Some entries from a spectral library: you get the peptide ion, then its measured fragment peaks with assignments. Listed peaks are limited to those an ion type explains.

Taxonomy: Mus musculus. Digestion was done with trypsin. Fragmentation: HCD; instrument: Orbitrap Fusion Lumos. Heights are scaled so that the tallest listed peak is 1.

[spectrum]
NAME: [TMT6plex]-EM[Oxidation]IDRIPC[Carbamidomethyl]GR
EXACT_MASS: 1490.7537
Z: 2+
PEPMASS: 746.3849
Product m/z,rel_int,Ion
969.495,0.01,y8-NH3
873.438,0.01,y7
856.407,0.01,y7-NH3
826.463,0.02,b5-CH4SO
758.409,0.06,y6
741.383,0.03,y6-NH3
737.871,0.04,precursor-NH3^2
737.382,0.03,precursor-H2O^2
734.359,0.02,b4
714.385,1.00,precursor-CH4SO^2
670.361,0.12,b4-CH4SO
602.308,0.08,y5
585.280,0.01,y5-NH3
555.334,0.02,b3-CH4SO
489.224,0.04,y4
472.197,0.02,y4-NH3
445.734,0.01,b5^2
442.250,0.02,b2-CH4SO
379.708,0.03,y6^2
359.213,0.04,b1
331.218,0.04,a1
230.170,0.05,intact tag
175.119,0.04,y1
Certainty: confident

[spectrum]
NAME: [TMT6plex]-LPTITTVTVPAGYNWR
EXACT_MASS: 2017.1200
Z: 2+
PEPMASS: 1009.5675
Product m/z,rel_int,Ion
1675.882,0.15,y15
1578.827,0.02,y14
1477.777,0.03,y13
1364.696,0.09,y12
1263.646,0.05,y11
1162.603,0.04,y10
1137.707,0.02,b9-H2O
1063.531,0.09,y9
1057.653,0.04,b8 iso1
1056.652,0.03,b8
1039.641,0.03,b8-H2O iso1
1038.640,0.02,b8-H2O
962.485,0.07,y8
955.603,0.04,b7
937.592,0.02,b7-H2O
863.416,0.20,y7
856.533,0.04,b6
846.389,0.11,y7-NH3
755.487,0.04,b5
689.303,0.02,int PAGYNW
654.439,0.04,b4
626.445,0.03,a4
541.355,0.07,b3
523.344,0.02,b3-H2O
514.286,0.02,int PTITT
513.360,0.02,a3
503.225,0.03,int PAGYN
458.214,0.03,y3-NH3
440.307,0.02,b2
361.201,0.02,y2
343.254,0.40,b1
315.259,0.40,a1
312.192,0.03,int PTI
298.176,0.02,int TVP
294.181,0.04,int PTI-H2O
230.170,1.00,intact tag
226.118,0.03,int PAG
175.119,0.09,y1
159.091,0.02,W immonium
136.076,0.03,Y immonium
Certainty: confident

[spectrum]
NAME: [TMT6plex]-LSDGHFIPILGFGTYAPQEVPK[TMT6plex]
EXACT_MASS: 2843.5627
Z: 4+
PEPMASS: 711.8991
Product m/z,rel_int,Ion
1209.685,0.02,b9
999.547,0.31,b7
971.553,0.03,y16-NH3^2
926.552,0.08,y6
886.463,0.22,b6
858.468,0.05,a6
843.470,0.01,b14^2 iso1
842.968,0.01,b14^2
833.963,0.06,b14-H2O^2
829.498,0.02,y5
812.473,0.03,y5-NH3
792.444,0.03,b13^2
764.435,0.02,b12^2 iso1
763.934,0.02,b12^2
739.395,0.17,b5
701.441,0.09,y4
690.399,0.11,b11^2
683.430,0.02,y4-H2O
661.888,0.05,b10^2
605.346,0.12,b9^2
602.336,0.10,b4
585.340,0.01,int PILGFG
572.398,0.09,y3
548.804,0.09,b8^2
545.315,0.08,b3
528.319,0.02,int PILGF
500.278,0.27,b7^2
491.273,0.02,b7-H2O^2
473.330,1.00,y2
463.780,0.04,y6^2
455.267,0.01,y6-NH3^2
454.231,0.04,int PQEV
443.736,0.28,b6^2
426.199,0.01,int APQE
406.248,0.01,y5-H2O^2
381.250,0.04,int PILG
376.276,0.13,y1
370.201,0.22,b5^2
357.178,0.01,int QEV
355.162,0.18,int PQE
343.255,0.01,b1
324.229,0.04,int IPI
258.109,0.03,int QE
237.168,0.05,y2^2
230.170,0.08,intact tag
226.119,0.17,int PQ
211.144,0.05,int IP
198.124,0.03,int PQ-CO
183.149,0.07,int IP-CO
136.076,0.12,Y immonium
120.081,0.08,F immonium
Certainty: confident

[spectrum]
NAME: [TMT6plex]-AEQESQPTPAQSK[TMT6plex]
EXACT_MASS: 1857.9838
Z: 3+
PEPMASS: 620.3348
Product m/z,rel_int,Ion
957.555,0.16,y7
902.441,0.71,b6
884.430,0.21,b6-H2O
875.450,0.29,a6 iso1
874.446,0.27,a6
860.506,0.11,y6
774.384,0.34,b5
759.456,1.00,y5
756.374,0.26,b5-H2O
746.386,0.09,a5
687.351,0.57,b4
662.404,0.28,y4
659.355,0.12,a4
591.366,0.35,y3
574.341,0.08,y3-NH3
558.309,0.40,b3
463.308,0.61,y2
430.250,0.25,b2
380.232,0.19,y5^2
376.276,0.35,y1
301.207,0.16,b1
297.156,0.10,int PAQ
287.181,0.11,y3-H2O^2
230.170,0.38,intact tag
199.108,0.15,int PT
171.113,0.24,int PT-CO
169.097,0.10,int PA
141.102,0.10,int PA-CO
Certainty: confident

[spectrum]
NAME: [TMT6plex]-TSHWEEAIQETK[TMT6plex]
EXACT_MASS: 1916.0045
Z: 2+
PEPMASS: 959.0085
Product m/z,rel_int,Ion
1541.745,0.13,b11
1440.688,0.15,b10
1362.712,0.36,y9
1311.651,0.20,b9
1293.632,0.09,b9-H2O
1183.593,0.19,b8
1176.630,0.32,y8
1158.619,0.14,y8-H2O
1155.598,0.14,a8
1070.510,0.46,b7
1047.589,0.26,y7
1042.513,0.12,a7
999.473,0.54,b6
918.545,0.19,y6
870.430,0.30,b5
847.508,0.30,y5
741.388,0.27,b4
734.425,0.35,y4
717.399,0.14,y4-NH3
713.392,0.29,a4
606.365,0.18,y3
588.354,0.14,y3-H2O
555.309,0.59,b3
535.760,0.14,b7^2
527.314,0.34,a3
500.242,0.11,b6^2
477.323,0.39,y2
418.250,0.15,b2
400.239,0.10,b2-H2O
390.255,0.11,a2
376.276,0.79,y1
331.218,0.20,b1
324.146,0.09,int HW
230.170,1.00,intact tag
159.092,0.08,W immonium
Certainty: confident

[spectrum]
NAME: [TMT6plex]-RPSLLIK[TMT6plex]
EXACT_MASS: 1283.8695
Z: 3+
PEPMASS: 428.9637
Product m/z,rel_int,Ion
899.612,0.07,y6
796.523,0.15,b5
779.498,0.14,b5-NH3
768.528,0.20,a5
683.439,0.09,b4
666.413,0.37,b4-NH3
655.445,0.13,a4
602.444,0.22,y3
553.330,0.29,b3-NH3
489.360,0.62,y2
411.260,0.04,int PSLL
398.766,0.17,b5^2
386.271,0.08,b1
376.276,1.00,y1
342.224,0.07,b4^2
285.682,0.08,b3^2
276.677,0.08,b3-H2O^2
230.170,0.97,intact tag
193.639,0.05,b1^2
Certainty: probable